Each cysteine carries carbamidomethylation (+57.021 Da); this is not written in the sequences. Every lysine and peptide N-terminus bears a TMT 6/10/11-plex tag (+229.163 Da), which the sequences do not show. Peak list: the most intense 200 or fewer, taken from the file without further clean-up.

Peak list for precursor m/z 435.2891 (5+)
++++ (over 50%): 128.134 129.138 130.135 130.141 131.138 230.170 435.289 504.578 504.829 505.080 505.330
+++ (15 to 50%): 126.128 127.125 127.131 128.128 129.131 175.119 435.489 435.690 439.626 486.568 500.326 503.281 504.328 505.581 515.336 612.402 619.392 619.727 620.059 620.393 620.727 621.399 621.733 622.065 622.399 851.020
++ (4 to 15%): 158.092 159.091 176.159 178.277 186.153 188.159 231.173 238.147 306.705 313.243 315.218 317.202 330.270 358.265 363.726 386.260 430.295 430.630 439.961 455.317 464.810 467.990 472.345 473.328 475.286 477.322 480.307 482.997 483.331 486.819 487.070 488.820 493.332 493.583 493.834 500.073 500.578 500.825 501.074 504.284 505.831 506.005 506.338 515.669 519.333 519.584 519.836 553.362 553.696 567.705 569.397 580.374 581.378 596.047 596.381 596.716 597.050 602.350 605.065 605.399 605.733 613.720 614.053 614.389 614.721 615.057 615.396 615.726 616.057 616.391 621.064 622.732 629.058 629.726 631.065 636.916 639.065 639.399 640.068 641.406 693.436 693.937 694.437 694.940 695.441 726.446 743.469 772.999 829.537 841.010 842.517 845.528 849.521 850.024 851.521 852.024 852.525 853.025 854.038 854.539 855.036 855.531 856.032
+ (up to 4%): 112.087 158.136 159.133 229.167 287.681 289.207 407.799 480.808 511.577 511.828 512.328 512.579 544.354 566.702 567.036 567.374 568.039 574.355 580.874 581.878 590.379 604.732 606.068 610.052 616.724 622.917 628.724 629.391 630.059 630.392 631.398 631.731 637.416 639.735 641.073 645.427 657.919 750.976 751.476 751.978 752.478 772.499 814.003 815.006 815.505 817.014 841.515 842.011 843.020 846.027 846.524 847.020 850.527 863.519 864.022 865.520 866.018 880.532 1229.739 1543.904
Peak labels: 175.12 (y1 +R), 315.22 (y3^2 +PK), 743.47 (y4 +N), 317.20 (b1 +S), 503.28 (b2 +W), 602.35 (b3 +V), 480.31 (b4^2 +K), 439.63 (b5^3 +K), 477.32 (b6^3 +L), 772.50 (b7^2 +N), 515.34 (b7^3), 158.09 (y1-NH3), 612.40 (y3-NH3), 306.71 (y3-NH3^2), 726.45 (y4-NH3), 363.73 (y4-NH3^2), 289.21 (a1), 475.29 (a2), 574.36 (a3), 435.29 (prec^5), 112.09 (Imm-R-NH3), 159.09 (Imm-W), 230.17 (intact tag), 126.13 (reporter ion), 127.13 (reporter ion), 127.13 (reporter ion), 128.13 (reporter ion), 128.13 (reporter ion), 129.13 (reporter ion), 129.14 (reporter ion), 130.14 (reporter ion), 130.14 (reporter ion), 131.14 (reporter ion), 231.17 (intact tag+i), 435.49 (prec^5+i), 435.69 (prec^5+2i), 439.96 (b5^3+i), 480.81 (b4^2+i), 504.28 (b2+i), 515.67 (b7^3+i), 773.00 (b7^2+i)
Rank 1: SWVKKLNPKR
Match probability: 99%
Modifications: only the fixed ones; Formula: C90[13C]16H178N22[15N]4O21; Calculated monoisotopic mass: 2171.4078 Da; Precursor error: +0.6 ppm; Matched intensity: 43%; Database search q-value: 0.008; Protein match: Homeobox protein SEBOX (VTN, A0A8I3N567); Protein positions: 356-365; Neutral mass: 2171.409 Da; Stretches of unproven order: P8-K9

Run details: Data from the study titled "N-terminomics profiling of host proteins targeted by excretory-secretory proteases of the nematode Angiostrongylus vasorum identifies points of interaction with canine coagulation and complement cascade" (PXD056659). Organisms in this study: Canis lupus familiaris and Angiostrongylus vasorum. Sample conditions: material: plasma (citrate); health: healthy; tmt channels: Angiostrongylus vasorum ESP-treated and PBS control, 5 dogs each; extract: post-polymer N-terminal peptides (TAILS). Cleaved with trypsin. The instrument in this experiment was Orbitrap Fusion Lumos; ions were fragmented by HCD.